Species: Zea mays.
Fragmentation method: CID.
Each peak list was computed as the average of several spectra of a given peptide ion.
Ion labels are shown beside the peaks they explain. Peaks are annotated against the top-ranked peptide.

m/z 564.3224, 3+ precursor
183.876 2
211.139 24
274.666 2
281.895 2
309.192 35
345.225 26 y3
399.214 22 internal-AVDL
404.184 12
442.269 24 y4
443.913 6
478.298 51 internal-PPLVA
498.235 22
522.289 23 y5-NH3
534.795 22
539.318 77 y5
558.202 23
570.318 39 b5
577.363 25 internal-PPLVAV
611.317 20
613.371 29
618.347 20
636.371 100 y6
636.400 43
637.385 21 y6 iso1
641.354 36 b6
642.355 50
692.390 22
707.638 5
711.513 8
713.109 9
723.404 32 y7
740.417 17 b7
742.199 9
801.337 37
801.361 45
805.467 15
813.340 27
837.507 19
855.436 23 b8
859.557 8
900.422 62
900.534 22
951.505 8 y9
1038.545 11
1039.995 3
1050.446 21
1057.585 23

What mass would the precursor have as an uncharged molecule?
It comes to 1689.945 Da, via (m/z − 1.00728) × 3.

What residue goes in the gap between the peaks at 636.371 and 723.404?
Spacing 87.033 -> serine (S), residue mass 87.032.

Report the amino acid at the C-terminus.
Arginine (R).

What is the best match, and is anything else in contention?
YPPLVAVDLSPPPAVR
Conf.: 99%

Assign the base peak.
You are looking at y6 at m/z 636.371, which corresponds to the last 6 residues (PPPAVR), charge 1+.